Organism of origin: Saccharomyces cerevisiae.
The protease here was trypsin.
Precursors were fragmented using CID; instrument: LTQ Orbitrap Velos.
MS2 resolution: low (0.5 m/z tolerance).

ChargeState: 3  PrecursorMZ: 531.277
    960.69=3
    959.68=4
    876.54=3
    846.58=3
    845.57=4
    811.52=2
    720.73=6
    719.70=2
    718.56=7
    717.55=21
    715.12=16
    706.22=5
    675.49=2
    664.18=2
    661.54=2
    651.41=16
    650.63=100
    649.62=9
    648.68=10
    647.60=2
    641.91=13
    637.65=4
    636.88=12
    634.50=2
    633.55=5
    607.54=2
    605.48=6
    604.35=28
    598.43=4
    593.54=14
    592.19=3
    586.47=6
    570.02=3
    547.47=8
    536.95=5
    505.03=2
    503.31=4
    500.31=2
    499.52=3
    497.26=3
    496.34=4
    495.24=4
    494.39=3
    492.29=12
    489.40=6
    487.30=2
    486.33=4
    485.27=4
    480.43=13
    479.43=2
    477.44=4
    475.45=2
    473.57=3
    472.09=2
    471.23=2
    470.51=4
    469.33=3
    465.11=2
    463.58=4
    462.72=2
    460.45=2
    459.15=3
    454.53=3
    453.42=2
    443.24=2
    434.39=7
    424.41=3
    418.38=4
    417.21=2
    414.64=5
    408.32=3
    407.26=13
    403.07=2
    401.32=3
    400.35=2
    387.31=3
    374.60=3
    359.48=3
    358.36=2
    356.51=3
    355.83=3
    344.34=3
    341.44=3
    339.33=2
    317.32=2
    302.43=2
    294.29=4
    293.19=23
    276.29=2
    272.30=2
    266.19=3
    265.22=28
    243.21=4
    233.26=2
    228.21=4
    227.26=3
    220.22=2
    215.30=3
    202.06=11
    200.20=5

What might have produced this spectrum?
YENIINQIDAQHK[Label:13C(6)] - 0.99

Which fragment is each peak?
265.22 -> a2; 293.19 -> b2; 407.26 -> b3; 408.32 -> b3 13C; 418.38 -> y3; 480.43 -> y8²⁺; 489.40 -> y4; 492.29 -> a4; 593.54 -> y10²⁺; 604.35 -> y5; 605.48 -> y5 13C; 650.63 -> y11²⁺; 715.12 -> y12²⁺; 717.55 -> y6; 718.56 -> y6 13C; 845.57 -> y7; 959.68 -> y8

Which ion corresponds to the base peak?
What appears at m/z 650.63 is y11²⁺, namely the last 11 residues (NIINQIDAQHK), charge 2+.

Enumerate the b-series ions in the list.
b2 and b3.